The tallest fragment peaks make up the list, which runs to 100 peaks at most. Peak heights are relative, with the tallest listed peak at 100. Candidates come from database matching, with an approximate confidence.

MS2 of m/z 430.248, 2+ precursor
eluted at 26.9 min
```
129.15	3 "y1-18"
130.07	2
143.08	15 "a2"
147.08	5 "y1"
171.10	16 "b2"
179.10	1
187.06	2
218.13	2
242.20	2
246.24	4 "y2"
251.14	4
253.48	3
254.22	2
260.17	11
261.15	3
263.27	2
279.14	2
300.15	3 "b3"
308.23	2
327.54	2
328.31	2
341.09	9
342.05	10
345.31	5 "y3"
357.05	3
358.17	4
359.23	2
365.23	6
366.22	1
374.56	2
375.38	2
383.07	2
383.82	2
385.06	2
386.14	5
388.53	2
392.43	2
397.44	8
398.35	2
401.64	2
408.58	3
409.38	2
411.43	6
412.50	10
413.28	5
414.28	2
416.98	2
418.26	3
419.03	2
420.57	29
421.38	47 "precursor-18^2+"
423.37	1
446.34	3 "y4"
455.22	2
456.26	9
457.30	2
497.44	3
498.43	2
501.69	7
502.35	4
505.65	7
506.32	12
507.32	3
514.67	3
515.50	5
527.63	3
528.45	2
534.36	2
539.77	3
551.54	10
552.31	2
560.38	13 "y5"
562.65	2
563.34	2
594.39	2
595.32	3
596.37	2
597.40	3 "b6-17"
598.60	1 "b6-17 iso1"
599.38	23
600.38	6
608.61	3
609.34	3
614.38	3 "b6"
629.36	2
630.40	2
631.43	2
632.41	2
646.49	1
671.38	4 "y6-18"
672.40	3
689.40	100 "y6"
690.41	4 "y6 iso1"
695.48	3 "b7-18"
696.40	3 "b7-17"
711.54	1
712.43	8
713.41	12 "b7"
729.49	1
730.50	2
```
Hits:
1. GIENTVVK [near certain, 99%]
Elemental formula: C37H66N10O13
Explained intensity: 44%
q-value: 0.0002
Protein match: cysteine desulfurase (CD630_36700, Q181S2)
Residues: 111-118
Order not fixed by the main ion series: G1-I2

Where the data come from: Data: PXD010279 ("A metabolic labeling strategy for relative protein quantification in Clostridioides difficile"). Organism of origin: Clostridioides difficile 630. Sample details: strain: 630Δerm; material: cells; extract: cytosolic protein fraction; medium: brain heart infusion (BHI) complex medium; time: late exponential phase; internal standard: 15N-labelled cells grown on 15N-CDCM. The peptides come from proteins digested with trypsin. MS2 spectra: CID, acquired on LTQ Orbitrap Velos. Fragment masses are of low resolution, good to about 0.5 m/z.